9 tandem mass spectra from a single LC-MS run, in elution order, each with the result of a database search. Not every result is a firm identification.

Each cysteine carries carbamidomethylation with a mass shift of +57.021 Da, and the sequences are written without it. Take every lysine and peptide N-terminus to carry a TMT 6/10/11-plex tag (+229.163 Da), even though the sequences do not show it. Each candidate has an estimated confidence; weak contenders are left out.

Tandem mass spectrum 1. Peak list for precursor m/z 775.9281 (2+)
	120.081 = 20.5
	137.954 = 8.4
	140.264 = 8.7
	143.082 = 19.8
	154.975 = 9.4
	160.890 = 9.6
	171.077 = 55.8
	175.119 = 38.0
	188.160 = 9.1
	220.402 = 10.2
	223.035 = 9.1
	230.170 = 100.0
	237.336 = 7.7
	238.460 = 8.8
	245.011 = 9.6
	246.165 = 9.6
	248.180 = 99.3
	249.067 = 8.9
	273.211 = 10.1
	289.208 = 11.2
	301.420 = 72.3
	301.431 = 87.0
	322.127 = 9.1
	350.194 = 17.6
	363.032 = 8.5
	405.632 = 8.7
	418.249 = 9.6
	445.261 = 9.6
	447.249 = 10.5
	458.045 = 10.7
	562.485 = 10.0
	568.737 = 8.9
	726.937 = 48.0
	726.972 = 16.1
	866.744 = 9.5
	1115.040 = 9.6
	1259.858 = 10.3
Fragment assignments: nothing assigned
Peptide: no reliable match
Precursor neutral mass: 1549.842 Da

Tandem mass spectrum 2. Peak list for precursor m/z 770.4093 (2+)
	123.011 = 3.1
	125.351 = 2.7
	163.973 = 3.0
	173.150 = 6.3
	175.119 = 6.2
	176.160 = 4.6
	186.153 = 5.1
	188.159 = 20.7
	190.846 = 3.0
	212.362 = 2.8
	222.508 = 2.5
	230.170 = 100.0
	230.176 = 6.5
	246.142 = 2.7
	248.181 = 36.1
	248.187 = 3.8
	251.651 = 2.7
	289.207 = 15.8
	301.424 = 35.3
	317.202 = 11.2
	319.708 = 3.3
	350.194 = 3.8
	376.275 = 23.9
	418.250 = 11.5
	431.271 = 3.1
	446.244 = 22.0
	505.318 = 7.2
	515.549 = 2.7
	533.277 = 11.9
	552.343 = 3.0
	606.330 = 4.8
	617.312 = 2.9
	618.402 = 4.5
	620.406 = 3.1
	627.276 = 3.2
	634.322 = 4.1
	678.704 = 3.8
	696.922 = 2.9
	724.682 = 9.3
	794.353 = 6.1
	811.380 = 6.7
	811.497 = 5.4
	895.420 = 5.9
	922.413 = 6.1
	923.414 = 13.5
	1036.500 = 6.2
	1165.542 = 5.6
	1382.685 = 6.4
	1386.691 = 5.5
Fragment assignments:
intact tag	230.17
a1	289.21
b1	317.20
y1	376.28
a2	418.25
b2	446.24
y2	505.32
b3	533.28
a4	606.33
y3	618.40
b4	634.32
b5	794.35
b6	922.41
Peptide: SESTCQLEK
Estimated confidence: near certain, 98%
Formula: C58[13C]8H112N14[15N]2O23S | Matched intensity: 49% | Precursor neutral mass: 1538.804 Da

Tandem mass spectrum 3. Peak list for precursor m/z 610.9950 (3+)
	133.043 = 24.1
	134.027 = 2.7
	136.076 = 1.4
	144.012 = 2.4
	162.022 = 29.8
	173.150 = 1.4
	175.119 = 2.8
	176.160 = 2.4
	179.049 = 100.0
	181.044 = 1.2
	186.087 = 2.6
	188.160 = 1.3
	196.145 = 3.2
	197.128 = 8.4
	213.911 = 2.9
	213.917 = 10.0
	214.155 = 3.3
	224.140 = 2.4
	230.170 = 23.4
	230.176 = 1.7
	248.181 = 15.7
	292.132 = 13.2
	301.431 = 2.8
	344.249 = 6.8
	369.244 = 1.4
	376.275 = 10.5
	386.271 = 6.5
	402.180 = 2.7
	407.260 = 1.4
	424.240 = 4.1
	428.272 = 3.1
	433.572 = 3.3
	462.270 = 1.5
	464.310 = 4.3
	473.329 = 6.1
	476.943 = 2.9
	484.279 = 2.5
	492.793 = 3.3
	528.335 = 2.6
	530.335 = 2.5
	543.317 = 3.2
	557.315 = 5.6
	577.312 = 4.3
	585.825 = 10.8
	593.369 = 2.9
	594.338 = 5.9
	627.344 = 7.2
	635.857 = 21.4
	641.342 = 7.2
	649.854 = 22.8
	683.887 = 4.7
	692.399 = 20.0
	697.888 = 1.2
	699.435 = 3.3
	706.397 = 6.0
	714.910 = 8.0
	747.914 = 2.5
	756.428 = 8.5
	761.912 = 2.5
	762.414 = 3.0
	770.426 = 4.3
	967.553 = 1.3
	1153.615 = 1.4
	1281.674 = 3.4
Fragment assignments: nothing assigned
Peptide: unassigned
Precursor neutral mass: 1829.963 Da

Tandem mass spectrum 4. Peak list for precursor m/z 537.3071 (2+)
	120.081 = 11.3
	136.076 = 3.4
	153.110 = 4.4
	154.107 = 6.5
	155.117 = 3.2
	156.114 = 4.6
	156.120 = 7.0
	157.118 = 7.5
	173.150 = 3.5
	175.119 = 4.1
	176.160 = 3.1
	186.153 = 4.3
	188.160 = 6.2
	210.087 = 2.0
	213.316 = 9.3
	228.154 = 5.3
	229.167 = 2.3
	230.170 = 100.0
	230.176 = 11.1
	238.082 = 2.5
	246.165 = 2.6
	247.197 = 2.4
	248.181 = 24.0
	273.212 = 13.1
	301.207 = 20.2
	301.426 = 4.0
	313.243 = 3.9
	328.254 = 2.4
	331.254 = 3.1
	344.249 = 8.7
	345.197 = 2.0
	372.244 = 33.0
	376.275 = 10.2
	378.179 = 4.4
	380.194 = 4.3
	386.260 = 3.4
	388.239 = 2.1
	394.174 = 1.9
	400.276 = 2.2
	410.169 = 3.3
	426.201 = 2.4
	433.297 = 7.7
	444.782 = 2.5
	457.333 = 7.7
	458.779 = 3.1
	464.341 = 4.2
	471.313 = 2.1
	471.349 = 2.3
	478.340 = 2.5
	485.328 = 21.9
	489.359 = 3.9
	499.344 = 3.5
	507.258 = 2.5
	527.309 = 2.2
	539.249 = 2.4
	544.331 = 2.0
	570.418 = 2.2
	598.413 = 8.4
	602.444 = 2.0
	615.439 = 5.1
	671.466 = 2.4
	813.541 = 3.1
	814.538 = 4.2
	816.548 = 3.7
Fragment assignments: nothing assigned
Peptide: no peptide assigned
Precursor neutral mass: 1072.600 Da

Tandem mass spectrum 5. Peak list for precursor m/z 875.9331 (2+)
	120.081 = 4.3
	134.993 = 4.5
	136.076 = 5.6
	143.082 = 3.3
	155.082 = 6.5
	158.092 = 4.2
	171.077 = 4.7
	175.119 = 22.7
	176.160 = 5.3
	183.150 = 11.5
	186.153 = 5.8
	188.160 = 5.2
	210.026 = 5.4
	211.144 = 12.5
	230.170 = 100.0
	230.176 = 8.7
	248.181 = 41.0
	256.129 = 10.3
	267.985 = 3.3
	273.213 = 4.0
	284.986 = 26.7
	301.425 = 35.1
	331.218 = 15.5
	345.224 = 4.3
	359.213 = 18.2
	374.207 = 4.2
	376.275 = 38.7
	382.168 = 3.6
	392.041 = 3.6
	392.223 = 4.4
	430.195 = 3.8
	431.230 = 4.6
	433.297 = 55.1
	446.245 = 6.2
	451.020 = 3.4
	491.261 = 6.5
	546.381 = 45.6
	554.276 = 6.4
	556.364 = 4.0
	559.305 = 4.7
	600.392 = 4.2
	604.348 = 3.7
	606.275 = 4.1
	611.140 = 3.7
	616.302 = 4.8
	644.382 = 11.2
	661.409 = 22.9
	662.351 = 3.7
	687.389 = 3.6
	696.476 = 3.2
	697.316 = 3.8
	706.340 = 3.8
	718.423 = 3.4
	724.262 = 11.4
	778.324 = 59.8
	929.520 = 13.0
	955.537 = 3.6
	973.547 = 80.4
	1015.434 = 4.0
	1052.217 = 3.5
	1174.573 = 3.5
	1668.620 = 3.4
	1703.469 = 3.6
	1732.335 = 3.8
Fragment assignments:
imm Y	136.08
y1-NH3	158.09
y1	175.12
intact tag	230.17
internal-PGT	256.13
a1	331.22
y3	345.22
b1	359.21
internal-PLY	374.21
internal-PLYG	431.23
b2	446.25
y4-NH3	491.26
y5-NH3	604.35
b3	606.28
y6	718.42
b5	778.32
y9-H2O	955.54
y9	973.55
b8-H2O	1015.43
Peptide: ESCGDPGTPLYGIR
Estimated confidence: likely, 80%
Runners-up: another sequence or form (long shot, 20%)
Precursor neutral mass: 1749.852 Da

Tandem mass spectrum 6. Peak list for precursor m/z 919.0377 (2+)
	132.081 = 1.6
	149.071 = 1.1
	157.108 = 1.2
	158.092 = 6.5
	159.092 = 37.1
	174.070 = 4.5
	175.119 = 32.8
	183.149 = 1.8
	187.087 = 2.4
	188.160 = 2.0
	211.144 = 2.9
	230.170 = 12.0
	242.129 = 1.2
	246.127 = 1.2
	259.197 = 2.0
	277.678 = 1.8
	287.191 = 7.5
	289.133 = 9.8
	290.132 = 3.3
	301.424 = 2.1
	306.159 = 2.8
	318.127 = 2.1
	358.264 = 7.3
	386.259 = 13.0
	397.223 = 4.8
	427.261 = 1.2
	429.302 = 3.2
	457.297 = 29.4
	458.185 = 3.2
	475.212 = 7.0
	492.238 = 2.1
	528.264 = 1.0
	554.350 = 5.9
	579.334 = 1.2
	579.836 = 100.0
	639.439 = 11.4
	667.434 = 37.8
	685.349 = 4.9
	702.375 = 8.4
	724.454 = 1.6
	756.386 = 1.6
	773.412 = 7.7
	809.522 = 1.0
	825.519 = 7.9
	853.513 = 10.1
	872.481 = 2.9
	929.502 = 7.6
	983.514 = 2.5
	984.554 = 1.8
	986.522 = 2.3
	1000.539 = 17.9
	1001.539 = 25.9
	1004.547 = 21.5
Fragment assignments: nothing assigned
Peptide: unidentified
Precursor neutral mass: 1836.061 Da

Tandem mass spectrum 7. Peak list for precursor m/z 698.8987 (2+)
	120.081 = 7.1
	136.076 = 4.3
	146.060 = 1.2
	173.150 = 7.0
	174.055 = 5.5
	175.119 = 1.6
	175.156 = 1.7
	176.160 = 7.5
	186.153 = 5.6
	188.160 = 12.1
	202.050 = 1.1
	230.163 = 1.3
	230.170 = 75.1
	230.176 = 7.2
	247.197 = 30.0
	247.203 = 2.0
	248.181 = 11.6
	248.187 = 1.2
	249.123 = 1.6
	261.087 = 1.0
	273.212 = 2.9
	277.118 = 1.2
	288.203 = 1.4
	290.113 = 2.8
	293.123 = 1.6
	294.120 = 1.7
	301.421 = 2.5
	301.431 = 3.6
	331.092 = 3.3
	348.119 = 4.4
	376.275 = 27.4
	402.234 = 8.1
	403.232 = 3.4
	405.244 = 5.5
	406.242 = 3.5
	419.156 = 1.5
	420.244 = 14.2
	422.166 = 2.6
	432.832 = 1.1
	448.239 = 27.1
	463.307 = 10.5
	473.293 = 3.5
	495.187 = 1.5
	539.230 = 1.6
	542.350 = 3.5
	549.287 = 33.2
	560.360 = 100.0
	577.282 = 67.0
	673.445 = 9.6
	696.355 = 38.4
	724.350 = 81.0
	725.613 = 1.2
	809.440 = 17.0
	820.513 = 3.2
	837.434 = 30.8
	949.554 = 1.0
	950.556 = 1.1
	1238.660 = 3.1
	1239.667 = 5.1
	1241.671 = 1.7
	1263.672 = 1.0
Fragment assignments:
imm Y	136.08
intact tag	230.17
y1	376.28
y2	463.31
y3-H2O	542.35
y3	560.36
y4	673.45
a4	696.36
b4	724.35
a5	809.44
b5	837.43
Peptide: YMEAIPSK
Estimated confidence: toss-up, 45%
Runners-up: another sequence or form (toss-up, 55%)
Precursor neutral mass: 1395.783 Da

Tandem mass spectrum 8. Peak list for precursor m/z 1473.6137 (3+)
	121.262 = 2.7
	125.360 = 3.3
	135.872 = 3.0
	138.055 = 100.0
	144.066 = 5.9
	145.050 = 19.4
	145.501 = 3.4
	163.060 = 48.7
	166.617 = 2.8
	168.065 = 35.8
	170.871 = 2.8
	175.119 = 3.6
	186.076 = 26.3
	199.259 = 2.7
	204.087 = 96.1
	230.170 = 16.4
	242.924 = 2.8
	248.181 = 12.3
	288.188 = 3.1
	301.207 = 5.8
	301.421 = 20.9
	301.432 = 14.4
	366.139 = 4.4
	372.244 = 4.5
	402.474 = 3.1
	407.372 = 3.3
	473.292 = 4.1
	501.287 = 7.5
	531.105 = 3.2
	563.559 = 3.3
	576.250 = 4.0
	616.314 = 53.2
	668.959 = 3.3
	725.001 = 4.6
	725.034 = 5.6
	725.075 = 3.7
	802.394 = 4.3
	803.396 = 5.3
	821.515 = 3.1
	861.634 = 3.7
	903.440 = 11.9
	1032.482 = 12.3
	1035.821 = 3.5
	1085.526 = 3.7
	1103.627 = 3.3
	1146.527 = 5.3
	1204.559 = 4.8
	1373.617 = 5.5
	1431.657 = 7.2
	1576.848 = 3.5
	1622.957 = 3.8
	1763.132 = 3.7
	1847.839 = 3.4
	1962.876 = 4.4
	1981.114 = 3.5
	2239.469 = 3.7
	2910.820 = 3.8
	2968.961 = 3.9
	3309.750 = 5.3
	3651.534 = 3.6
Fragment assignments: nothing assigned
Peptide: no confident match
Precursor neutral mass: 4417.819 Da

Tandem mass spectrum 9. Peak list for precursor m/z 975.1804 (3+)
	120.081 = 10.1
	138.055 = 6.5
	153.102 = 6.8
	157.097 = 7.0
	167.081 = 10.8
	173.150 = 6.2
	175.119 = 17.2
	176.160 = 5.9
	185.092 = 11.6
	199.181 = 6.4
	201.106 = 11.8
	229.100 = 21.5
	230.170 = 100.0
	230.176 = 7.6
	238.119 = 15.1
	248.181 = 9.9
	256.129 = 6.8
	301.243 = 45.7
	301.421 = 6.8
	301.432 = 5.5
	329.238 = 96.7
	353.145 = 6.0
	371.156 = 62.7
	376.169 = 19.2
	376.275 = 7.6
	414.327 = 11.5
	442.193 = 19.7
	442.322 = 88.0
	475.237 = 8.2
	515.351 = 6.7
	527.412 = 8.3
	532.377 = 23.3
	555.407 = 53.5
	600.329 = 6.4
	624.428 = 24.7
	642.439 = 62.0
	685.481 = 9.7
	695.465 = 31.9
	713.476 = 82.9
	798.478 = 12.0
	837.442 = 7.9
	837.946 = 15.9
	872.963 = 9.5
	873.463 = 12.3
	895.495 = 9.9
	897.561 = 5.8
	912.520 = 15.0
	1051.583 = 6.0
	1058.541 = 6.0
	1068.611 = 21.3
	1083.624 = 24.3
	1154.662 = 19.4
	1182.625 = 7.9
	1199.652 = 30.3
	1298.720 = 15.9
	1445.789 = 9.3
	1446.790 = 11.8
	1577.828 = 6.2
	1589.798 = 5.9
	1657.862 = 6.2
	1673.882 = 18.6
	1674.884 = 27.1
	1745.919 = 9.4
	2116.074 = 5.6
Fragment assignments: nothing assigned
Peptide: not identified
Precursor neutral mass: 2922.519 Da

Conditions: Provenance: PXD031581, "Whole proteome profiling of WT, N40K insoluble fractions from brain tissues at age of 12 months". The sample comes from Mus musculus. Conditions of this sample: run type: fraction series; material: hippocampus; time: 12 months of age; extract: RIPA-insoluble fraction (8 M urea, 2% SDS); tmt mix: wild type and N40K transgenic; fraction: 28. Enzyme used for proteolysis: trypsin. Note that the data were acquired on Q Exactive HF with HCD fragmentation.